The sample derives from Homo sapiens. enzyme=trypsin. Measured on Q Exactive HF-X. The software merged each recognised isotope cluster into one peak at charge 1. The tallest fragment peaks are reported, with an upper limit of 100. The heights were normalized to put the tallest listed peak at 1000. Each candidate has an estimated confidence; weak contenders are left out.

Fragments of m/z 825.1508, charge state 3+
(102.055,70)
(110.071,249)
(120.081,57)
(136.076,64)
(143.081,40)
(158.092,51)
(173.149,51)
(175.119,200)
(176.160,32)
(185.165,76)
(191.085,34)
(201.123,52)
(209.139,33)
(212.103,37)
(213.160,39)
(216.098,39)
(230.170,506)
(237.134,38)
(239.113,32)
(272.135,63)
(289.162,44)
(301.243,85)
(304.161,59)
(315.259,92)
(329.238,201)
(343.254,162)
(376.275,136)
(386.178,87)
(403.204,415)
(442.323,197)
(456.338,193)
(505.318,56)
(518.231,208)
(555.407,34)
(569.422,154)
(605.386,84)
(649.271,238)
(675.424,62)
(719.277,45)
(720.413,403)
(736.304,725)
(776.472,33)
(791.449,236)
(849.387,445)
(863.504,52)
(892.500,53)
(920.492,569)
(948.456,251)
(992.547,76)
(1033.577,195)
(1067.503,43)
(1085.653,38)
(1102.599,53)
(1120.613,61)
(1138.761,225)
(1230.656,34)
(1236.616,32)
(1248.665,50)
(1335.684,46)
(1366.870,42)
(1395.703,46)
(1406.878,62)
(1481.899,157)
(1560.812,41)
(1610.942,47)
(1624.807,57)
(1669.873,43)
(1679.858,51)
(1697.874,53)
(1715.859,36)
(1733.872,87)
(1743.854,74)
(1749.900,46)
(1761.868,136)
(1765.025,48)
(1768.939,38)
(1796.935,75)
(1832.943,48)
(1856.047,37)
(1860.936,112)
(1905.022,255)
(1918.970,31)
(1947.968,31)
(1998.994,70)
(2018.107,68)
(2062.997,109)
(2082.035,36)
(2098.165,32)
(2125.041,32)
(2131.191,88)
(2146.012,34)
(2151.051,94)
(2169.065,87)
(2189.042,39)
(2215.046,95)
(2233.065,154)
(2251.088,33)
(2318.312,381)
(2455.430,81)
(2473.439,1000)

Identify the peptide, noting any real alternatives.
[TMT6plex]-ILLPK[TMT6plex]DVEDESTGLEK[TMT6plex]
Match confidence: 0.99
Competing matches: nothing close

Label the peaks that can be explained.
2473.439: p
230.170: tag ion
1905.022: y13
1138.761: b6
456.338: b2
343.254: b1
1481.899: b9
569.422: b3
376.275: y1
315.259: a1
2131.191: y15
992.547: y7
102.055: imm(E)
2018.107: y14
675.424: y4
505.318: y2
863.504: y6
1610.942: b10
1335.684: y10
1366.870: b8
1856.047: b13
776.472: y5
1236.616: y9
2098.165: b15

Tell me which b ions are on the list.
b1, b2, b3, b6, b8, b9, b10, b13 and b15.

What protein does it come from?
Serpin B5 (SERPINB5, P36952), residues 230 to 245.

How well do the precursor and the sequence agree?
m/z calculated: 825.1505. Resulting error: +0.4 ppm.

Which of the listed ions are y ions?
y1, y2, y4, y5, y6, y7, y9, y10, y13, y14 and y15.